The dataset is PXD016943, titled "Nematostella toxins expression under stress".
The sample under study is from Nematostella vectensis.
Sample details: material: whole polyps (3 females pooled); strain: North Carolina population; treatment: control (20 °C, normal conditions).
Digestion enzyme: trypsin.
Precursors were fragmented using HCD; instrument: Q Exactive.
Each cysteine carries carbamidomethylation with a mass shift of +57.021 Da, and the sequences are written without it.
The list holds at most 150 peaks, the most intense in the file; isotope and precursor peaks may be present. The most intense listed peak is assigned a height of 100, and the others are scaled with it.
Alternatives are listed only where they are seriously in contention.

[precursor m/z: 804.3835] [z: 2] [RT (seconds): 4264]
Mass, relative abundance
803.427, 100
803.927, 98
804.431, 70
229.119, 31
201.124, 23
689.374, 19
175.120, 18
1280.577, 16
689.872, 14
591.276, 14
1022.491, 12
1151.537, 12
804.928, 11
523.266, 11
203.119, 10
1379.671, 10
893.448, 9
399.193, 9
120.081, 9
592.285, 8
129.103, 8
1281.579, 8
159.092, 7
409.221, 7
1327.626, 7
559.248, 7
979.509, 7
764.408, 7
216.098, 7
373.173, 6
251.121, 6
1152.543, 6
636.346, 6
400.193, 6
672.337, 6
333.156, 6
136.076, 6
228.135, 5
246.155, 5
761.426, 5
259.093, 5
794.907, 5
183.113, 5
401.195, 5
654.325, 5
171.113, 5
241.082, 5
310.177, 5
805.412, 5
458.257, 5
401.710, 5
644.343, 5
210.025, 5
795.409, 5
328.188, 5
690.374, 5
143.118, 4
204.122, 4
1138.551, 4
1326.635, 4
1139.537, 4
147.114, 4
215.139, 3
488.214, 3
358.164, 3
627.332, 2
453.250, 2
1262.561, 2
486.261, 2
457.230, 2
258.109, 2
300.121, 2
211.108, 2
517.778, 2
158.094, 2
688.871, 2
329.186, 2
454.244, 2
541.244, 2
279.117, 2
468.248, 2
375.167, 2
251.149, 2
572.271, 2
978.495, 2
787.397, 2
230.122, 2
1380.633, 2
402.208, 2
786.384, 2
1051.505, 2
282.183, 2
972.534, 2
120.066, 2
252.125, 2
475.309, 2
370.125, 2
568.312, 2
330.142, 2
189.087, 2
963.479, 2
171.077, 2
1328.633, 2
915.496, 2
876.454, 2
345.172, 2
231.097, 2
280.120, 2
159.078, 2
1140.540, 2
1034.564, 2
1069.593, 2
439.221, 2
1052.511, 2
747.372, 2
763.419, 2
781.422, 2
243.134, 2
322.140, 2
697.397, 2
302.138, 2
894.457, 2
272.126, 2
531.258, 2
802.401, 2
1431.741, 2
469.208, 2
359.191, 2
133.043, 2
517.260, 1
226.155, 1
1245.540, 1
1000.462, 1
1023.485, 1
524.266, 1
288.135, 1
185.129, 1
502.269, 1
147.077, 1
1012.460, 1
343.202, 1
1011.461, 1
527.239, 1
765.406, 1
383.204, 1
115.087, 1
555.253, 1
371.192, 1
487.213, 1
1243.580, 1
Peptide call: EVVEEEEQLNYAR
Chance of being right: 99%
Competing matches: none found
Molecular formula: C68H106N18O27
Precursor mass error: +3.1 ppm
Share of listed intensity explained: 24%
Backbone bonds with an ion: 11 of 12
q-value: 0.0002
Ion assignments:
- 136.076: imm Y
- 158.094: y1-NH3
- 175.120: y1
- 201.124: a2
- 211.108: b2-H2O
- 229.119: b2
- 230.122: b2 iso1
- 246.155: y2
- 310.177: b3-H2O
- 328.188: b3
- 358.164: internal-VEE
- 371.192: internal-EQL
- 409.221: y3
- 439.221: b4-H2O
- 457.230: b4
- 523.266: y4
- 524.266: y4 iso1
- 636.346: y5
- 747.372: y6-NH3
- 764.408: y6
- 765.406: y6 iso1
- 893.448: y7
- 894.457: y7 iso1
- 1022.491: y8
- 1023.485: y8 iso1
- 1151.537: y9
- 1152.543: y9 iso1
- 1262.561: y10-H2O
- 1280.577: y10
- 1281.579: y10 iso1